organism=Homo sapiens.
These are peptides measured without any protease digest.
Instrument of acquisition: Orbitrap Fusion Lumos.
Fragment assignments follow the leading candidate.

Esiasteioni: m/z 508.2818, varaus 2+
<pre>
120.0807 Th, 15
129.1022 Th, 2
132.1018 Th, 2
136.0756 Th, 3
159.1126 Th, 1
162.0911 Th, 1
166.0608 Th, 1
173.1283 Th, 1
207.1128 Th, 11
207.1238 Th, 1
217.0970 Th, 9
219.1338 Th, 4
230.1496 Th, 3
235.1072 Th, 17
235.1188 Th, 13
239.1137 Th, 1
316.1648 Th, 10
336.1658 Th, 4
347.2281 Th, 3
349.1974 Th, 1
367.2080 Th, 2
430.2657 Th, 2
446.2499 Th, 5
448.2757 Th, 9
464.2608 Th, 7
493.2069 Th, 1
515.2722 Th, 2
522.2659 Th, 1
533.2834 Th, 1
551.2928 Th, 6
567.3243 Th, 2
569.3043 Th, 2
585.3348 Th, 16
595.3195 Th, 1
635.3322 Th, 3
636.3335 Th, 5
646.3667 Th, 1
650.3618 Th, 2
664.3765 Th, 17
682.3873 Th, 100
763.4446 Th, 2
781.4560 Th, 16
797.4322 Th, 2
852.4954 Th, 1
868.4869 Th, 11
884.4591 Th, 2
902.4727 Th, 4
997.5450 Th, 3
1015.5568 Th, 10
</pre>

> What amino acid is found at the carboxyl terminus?
That is leucine or isoleucine (L/I).

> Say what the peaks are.
ion	m/z
y1	132.1018
y2	219.1338
y3	347.2281
y4	448.2757
y5	585.3348
y6	682.3873
y7	781.4560
y8	868.4869
b2	235.1072
b7	797.4322
b8	884.4591
y4-H2O	430.2657
y5-H2O	567.3243
y6-H2O	664.3765
y7-H2O	763.4446
b2-H2O	217.0970
b3-H2O	316.1648
a2	207.1128
precursor	1015.5568
PH-CO internal	207.1238
TK internal	230.1496
PH internal	235.1188
HT internal	239.1137
PHT internal	336.1658
HTK-H2O internal	349.1974
HTK internal	367.2080
PHTK internal	464.2608
PHTKS internal	551.2928
F immonium	120.0807

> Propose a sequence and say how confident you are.
FSVPHTKSL
Confidence in the match: confident, 99%
Also possible: none